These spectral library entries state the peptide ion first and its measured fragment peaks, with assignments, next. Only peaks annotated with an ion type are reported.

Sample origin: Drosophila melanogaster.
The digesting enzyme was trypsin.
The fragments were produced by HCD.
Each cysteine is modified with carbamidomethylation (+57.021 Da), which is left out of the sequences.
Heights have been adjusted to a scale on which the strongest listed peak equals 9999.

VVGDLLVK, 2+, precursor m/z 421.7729
129.10 (rel. int. 3352) "y1-H2O"
130.09 (rel. int. 967) "y1-NH3"
147.11 (rel. int. 2208) "y1"
171.15 (rel. int. 9999) "a2"
185.17 (rel. int. 4038) "internal-LV-CO"
199.14 (rel. int. 1827) "b2"
213.16 (rel. int. 1553) "internal-LV"
227.18 (rel. int. 580) "internal-LL"
246.18 (rel. int. 2302) "y2"
272.12 (rel. int. 521) "internal-VGD"
286.14 (rel. int. 3598) "internal-GDL"
359.27 (rel. int. 1072) "y3"
371.19 (rel. int. 507) "b4"
385.21 (rel. int. 858) "internal-VGDL"
399.23 (rel. int. 3286) "internal-GDLL"
472.35 (rel. int. 1847) "y4"
484.28 (rel. int. 339) "b5"
587.38 (rel. int. 300) "y5"
644.40 (rel. int. 9096) "y6"
743.47 (rel. int. 3562) "y7"
How sure: 99%

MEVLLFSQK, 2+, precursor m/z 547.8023
101.07 (rel. int. 665) "imm Q"
104.05 (rel. int. 5908) "imm M"
120.08 (rel. int. 3935) "imm F"
129.10 (rel. int. 2522) "y1-H2O"
130.09 (rel. int. 633) "y1-NH3"
147.11 (rel. int. 1234) "y1"
185.17 (rel. int. 1227) "internal-VL-CO"
201.12 (rel. int. 901) "internal-EV-CO"
213.16 (rel. int. 1217) "internal-VL"
216.10 (rel. int. 595) "internal-SQ"
227.18 (rel. int. 569) "internal-LL"
229.12 (rel. int. 620) "internal-EV"
233.10 (rel. int. 6928) "a2"
233.17 (rel. int. 1636) "internal-LF-CO"
257.16 (rel. int. 815) "y2-H2O"
258.15 (rel. int. 1100) "y2-NH3"
261.09 (rel. int. 9999) "b2"
261.16 (rel. int. 767) "internal-LF"
275.17 (rel. int. 875) "y2"
326.25 (rel. int. 665) "internal-VLL"
342.20 (rel. int. 512) "internal-EVL"
360.16 (rel. int. 2964) "b3"
362.21 (rel. int. 3454) "y3"
491.26 (rel. int. 615) "y4-H2O"
509.27 (rel. int. 4436) "y4"
622.36 (rel. int. 4946) "y5"
735.44 (rel. int. 5307) "y6"
834.51 (rel. int. 5087) "y7"
945.55 (rel. int. 492) "y8-H2O"
963.55 (rel. int. 1925) "y8"
How sure: 99%

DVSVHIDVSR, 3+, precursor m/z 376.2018
110.07 (rel. int. 3789) "imm H"
112.09 (rel. int. 199) "imm R-NH3"
158.09 (rel. int. 446) "y1-NH3"
175.12 (rel. int. 1612) "y1"
187.11 (rel. int. 9999) "a2"
201.12 (rel. int. 561) "internal-ID-CO"
215.10 (rel. int. 583) "b2"
223.16 (rel. int. 1329) "internal-HI-CO"
229.12 (rel. int. 138) "internal-ID"
237.14 (rel. int. 418) "internal-VH"
245.13 (rel. int. 290) "y2-NH3"
251.15 (rel. int. 704) "internal-HI"
262.15 (rel. int. 360) "y2"
306.16 (rel. int. 1767) "internal-SVH-H2O"
324.17 (rel. int. 1496) "internal-SVH"
361.22 (rel. int. 1874) "y3"
363.70 (rel. int. 4016) "y6^2"
366.18 (rel. int. 283) "internal-HID"
413.23 (rel. int. 244) "y7^2"
437.25 (rel. int. 186) "internal-SVHI"
456.75 (rel. int. 1062) "y8^2"
476.25 (rel. int. 3488) "y4"
589.33 (rel. int. 4506) "y5"
726.39 (rel. int. 2051) "y6"
How sure: 99%